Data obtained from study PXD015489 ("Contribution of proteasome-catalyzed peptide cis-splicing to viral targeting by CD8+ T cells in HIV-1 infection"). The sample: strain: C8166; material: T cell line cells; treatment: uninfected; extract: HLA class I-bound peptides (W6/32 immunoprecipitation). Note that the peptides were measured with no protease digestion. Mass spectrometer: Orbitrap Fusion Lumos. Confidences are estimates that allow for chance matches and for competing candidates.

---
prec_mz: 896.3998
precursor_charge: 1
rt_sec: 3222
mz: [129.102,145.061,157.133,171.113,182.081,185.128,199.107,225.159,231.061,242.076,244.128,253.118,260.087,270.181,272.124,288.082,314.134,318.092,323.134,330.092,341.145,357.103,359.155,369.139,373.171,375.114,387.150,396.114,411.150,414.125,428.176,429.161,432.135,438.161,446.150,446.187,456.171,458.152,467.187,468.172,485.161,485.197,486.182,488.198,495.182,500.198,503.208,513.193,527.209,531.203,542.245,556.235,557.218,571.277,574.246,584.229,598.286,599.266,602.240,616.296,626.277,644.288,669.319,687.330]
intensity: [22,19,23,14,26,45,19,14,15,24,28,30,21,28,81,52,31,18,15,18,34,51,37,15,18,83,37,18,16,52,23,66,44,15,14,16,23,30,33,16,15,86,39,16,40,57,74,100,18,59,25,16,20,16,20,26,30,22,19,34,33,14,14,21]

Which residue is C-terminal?
Y, tyrosine.

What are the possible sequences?
GSDDGVLAY
P(correct): 0.99

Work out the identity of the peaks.
145.061,b2
182.081,y1
253.118,y2
260.087,b3
270.181,int. GVL
272.124,int. DGV
288.082,int. DDG
318.092,int. SDD
357.103,b4-H2O
375.114,b4
387.150,int. DDGV
414.125,b5-H2O
432.135,b5
503.208,a6
513.193,b6-H2O
531.203,b6
616.296,a7
626.277,b7-H2O
644.288,b7

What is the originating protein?
Protein patched homolog 1 (PTCH1, Q13635), residues 876 to 884.

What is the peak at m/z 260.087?
m/z 260.087 corresponds to b3, i.e. the first 3 residues (GSD), charge 1+.